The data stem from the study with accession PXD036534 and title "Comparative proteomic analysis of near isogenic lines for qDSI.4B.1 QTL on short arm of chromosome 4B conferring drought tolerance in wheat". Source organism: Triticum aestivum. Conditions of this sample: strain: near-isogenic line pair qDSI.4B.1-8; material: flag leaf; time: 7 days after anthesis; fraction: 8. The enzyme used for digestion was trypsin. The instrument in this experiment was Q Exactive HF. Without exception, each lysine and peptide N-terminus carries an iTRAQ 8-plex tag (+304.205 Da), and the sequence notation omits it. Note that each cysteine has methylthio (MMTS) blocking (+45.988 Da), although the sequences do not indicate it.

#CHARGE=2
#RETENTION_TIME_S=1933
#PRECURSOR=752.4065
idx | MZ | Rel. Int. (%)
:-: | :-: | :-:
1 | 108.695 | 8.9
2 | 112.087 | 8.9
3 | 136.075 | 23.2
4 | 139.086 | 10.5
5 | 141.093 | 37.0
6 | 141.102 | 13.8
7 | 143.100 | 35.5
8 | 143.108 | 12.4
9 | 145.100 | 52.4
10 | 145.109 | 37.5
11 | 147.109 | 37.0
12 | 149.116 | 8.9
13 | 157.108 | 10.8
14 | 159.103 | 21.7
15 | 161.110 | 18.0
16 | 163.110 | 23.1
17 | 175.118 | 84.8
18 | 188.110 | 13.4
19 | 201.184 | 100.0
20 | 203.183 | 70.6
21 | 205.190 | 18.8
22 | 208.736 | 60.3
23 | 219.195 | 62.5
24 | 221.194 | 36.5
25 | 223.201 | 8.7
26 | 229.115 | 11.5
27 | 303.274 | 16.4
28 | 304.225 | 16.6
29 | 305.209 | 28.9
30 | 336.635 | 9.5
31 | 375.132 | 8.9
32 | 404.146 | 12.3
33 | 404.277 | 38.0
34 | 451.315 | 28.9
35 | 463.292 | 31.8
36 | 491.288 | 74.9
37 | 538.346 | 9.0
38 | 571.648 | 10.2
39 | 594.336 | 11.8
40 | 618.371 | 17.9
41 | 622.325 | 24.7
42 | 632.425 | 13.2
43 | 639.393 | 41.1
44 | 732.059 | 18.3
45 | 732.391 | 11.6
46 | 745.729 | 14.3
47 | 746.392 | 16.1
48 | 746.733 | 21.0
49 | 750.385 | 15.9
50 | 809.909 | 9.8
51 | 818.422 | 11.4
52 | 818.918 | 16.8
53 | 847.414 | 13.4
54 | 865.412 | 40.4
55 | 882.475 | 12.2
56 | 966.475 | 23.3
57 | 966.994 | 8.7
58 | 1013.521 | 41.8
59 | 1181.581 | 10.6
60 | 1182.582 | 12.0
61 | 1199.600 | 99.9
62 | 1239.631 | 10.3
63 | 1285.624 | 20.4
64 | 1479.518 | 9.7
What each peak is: 305.209 tag ion, 375.132 internal-MQD, 451.315 y1, 463.292 a1, 491.288 b1, 538.346 y2, 594.336 a2, 622.325 b2, 639.393 y3, 750.385 b3, 865.412 b4, 882.475 y5, 1013.521 y6
Leading candidate: WMQDTSK, confident
Modified residues: only the fixed ones; Chemical formula: C52[13C]14H106N16[15N]2O19S; Calculated monoisotopic mass: 1502.8013 Da; Error: -1.9 ppm; Intensity explained: 22%; Bond coverage: 6 of 6; Measured neutral mass: 1502.798 Da